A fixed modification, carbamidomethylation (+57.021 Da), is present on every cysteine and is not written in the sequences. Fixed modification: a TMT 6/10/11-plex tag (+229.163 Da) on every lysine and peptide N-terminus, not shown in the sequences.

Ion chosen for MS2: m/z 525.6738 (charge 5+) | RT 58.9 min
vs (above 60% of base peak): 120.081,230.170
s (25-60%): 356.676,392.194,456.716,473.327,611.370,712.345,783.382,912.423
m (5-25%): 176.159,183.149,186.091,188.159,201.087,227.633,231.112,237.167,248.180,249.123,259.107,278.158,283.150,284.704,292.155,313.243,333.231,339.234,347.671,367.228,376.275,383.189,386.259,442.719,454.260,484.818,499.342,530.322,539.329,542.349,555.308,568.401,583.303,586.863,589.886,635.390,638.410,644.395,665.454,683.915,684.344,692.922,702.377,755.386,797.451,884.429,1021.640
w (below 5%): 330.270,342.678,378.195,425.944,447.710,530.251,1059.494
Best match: HSEEAEFTPPLKCS(ph)PK
Reliability: 0.98
Mods: phosphorylation on S14; Monoisotopic mass: 2623.3326 Da; Precursor error: +0.0 ppm; Protein match: DNA-directed RNA polymerase I subunit RPA43 (POLR1F, Q3B726); Residues: 315-330; Species: Homo sapiens; Residues whose order the peaks leave open: T8-S14
Peak assignments: 376.275 y1+, 473.327 y2+, 237.167 y2++, 367.228 b1+, 454.260 b2+, 227.633 b2++, 583.303 b3+, 292.155 b3++, 712.345 b4+, 356.676 b4++, 783.382 b5+, 392.194 b5++, 912.423 b6+, 456.716 b6++, 1059.494 b7+, 530.251 b7++, 542.349 y3-H3PO4+, 702.377 y4-H3PO4+, 530.322 y5-H3PO4++, 586.863 y6-H3PO4++, 635.390 y7-H3PO4++, 683.915 y8-H3PO4++, 283.150 b3-H2O++, 347.671 b4-H2O++, 383.189 b5-H2O++, 447.710 b6-H2O++, 339.234 a1+, 555.308 a3+, 755.386 a5+, 884.429 a6+, 201.087 internal EA, 231.112 internal FT-H2O, 249.123 internal FT, 568.401 internal PLK, 665.454 internal PPLK, 120.081 Imm-F, 230.170 cleaved tag

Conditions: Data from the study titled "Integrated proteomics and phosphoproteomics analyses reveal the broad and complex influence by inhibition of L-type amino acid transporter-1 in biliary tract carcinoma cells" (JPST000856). Sample origin: Homo sapiens. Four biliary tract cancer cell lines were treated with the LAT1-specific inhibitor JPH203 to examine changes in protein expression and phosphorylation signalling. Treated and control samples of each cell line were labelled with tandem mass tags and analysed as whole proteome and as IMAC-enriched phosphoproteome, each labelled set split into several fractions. Sample conditions: strain: KKU-213; material: biliary tract cancer cells; extract: IMAC phosphopeptide enrichment. Peptides were produced with trypsin as the protease. Instrument used: Q Exactive.